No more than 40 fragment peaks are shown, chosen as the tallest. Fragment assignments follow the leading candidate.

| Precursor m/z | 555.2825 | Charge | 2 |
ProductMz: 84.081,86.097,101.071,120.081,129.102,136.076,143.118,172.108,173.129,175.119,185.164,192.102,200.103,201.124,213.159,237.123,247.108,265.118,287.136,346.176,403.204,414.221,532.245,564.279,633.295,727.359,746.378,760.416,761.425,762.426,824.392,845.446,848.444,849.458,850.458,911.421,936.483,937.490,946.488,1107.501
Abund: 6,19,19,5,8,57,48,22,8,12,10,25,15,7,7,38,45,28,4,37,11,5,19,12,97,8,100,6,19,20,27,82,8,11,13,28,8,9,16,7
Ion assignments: 175.119 y1 +R, 403.204 y3 +NN, 532.245 y4 +E, 633.295 y5 +T, 746.378 y6 +L, 845.446 y7 +V, 946.488 y8 +T, 265.118 b2 +YT, 414.221 y7-18^2+, 247.108 b2-18, 346.176 b3-18, 237.123 a2, 173.129 internal-TV-28, 185.164 internal-VL-28, 201.124 internal-TV, 213.159 internal-VL, 86.097 immonium L/I, 136.076 immonium Y
Proposed peptides:
* YTVLTENNR: near certain, 99%
PTMs: none | Theoretical neutral mass: 1108.5513 Da | Backbone bonds with an ion: 7 of 8 | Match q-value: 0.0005 | Source protein: Peptidase family M1 (SAMN05444388_110119, A0A1M5SSK7) | Precursor neutral mass: 1108.550 Da

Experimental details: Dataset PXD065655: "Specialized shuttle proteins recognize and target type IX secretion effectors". The material is from Flavobacterium johnsoniae. Sample conditions: strain: CJ1827 (streptomycin-resistant derivative of ATCC 17061); material: cell lysate; medium: Casitone Yeast Extract (CYE); extract: anti-GFP co-immunoprecipitation after DSSO cross-linking. enzyme=trypsin. Spectra from Q Exactive Plus. Fragment m/z values are singly charged equivalents where a charge could be assigned, and as recorded otherwise.